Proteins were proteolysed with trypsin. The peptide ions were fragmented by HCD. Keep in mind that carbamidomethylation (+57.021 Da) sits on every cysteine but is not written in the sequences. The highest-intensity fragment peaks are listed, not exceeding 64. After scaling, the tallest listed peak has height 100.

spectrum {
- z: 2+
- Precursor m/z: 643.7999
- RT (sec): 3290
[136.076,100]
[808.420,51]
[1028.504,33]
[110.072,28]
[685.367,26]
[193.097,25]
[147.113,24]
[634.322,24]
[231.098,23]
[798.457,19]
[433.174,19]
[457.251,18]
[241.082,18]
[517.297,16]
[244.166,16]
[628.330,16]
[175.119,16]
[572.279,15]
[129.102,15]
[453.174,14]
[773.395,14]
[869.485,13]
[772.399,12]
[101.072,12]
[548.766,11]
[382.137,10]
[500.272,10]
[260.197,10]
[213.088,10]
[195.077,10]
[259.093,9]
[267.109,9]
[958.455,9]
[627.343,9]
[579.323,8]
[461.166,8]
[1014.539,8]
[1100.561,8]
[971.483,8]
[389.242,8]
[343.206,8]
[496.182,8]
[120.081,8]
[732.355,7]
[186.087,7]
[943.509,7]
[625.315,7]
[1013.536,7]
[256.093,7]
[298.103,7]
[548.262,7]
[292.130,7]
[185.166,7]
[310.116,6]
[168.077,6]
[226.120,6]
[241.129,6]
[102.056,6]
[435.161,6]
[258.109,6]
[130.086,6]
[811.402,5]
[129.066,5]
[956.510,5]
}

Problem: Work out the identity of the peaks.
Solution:
* 147.113 = y1 +K
* 260.197 = y2 +L
* 389.242 = y3 +E
* 517.297 = y4 +Q
* 808.420 = y6 +YQ
* 971.483 = y7 +Y
* 1028.504 = y8 +G
* 259.093 = b2 +EE
* 129.102 = y1-H2O
* 130.086 = y1-NH3
* 500.272 = y4-NH3
* 627.343 = y5-H2O
* 628.330 = y5-NH3
* 241.082 = b2-H2O
* 298.103 = b3-H2O
* 461.166 = b4-H2O
* 102.056 = a1
* 231.098 = a2
* 258.109 = internal QE
* 292.130 = internal YQ
* 101.072 = imm(Q)
* 136.076 = imm(Y)

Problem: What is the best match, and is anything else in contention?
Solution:
#1 EEGYYQQELK - very strong, 99%

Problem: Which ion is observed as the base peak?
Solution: What appears at m/z 136.076 is imm(Y), namely the immonium ion of tyrosine.